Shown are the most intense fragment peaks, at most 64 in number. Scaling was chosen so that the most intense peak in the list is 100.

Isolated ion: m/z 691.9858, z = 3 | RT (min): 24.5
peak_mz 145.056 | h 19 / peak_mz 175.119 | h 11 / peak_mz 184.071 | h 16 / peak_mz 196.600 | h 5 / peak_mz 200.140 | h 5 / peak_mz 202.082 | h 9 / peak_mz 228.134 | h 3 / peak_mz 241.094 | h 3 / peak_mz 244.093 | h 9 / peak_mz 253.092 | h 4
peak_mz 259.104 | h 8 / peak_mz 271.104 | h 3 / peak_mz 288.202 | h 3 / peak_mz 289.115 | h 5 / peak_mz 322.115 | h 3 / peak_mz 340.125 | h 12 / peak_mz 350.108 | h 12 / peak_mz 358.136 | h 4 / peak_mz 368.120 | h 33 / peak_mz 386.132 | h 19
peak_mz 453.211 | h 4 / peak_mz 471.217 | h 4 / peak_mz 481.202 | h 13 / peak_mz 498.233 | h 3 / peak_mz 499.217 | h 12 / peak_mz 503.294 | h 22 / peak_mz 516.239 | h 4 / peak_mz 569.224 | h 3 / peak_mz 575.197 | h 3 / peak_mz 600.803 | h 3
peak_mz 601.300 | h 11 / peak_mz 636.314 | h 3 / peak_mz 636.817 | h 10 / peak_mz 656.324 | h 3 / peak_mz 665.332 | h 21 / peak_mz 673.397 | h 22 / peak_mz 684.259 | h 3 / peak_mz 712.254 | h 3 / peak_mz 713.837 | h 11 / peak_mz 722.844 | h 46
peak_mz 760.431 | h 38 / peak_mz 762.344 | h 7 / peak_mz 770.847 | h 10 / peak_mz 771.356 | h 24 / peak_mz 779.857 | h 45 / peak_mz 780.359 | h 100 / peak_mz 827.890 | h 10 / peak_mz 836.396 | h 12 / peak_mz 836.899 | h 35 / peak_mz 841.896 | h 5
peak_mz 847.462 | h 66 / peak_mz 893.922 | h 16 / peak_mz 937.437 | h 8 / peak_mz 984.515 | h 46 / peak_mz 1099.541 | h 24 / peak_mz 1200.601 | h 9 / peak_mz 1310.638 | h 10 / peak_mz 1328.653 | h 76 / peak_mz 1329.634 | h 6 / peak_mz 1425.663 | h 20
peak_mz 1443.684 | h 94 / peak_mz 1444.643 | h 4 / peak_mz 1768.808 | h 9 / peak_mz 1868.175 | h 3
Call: GSGSNLDN[Deamidated]GATDHSSGISQIR
Certainty: more likely than not
Peak assignments:
* 1443.684 = y14
* 1328.653 = y13
* 847.462 = y8
* 984.515 = y9
* 779.857 = y15++
* 760.431 = y7
* 771.356 = y15-NH3++
* 1099.541 = y10
* 673.397 = y6
* 503.294 = y4
* 1425.663 = y14-H2O
* 386.132 = b5-NH3
* 184.071 = b3-H2O
* 836.396 = y16++
* 340.125 = int(DHS)
* 499.217 = b6-NH3
* 713.837 = y14-NH3++
* 175.119 = y1
* 1310.638 = y13-H2O
* 770.847 = y15-H2O++
* 827.890 = y16-NH3++
* 202.082 = b3
* 244.093 = int(N[Deamidated]GA)
* 1768.808 = y17-NH3
* 1200.601 = y11
* 259.104 = int(GSN)
* 200.140 = int(NL-CO)
* 289.115 = b4
* 253.092 = int(DH)
* 516.239 = b6
* 322.115 = int(DHS-H2O)
* 288.202 = y2
* 656.324 = y13-NH3++
* 228.134 = int(NL)
* 636.314 = y12++
* 600.803 = y11++
* 241.094 = int(GSN-H2O)
* 271.104 = b4-H2O
* 498.233 = b6-H2O

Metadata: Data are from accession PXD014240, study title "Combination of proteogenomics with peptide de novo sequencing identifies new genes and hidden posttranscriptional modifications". The sample comes from Sordaria macrospora. The sample: strain: R19027 (wild type); genotype: wild type; genome: PRJNA391581; material: mycelium; time: 7 days; medium: BMM liquid medium; method: trypsin digestion, pH 8. Proteolytic enzyme: trypsin.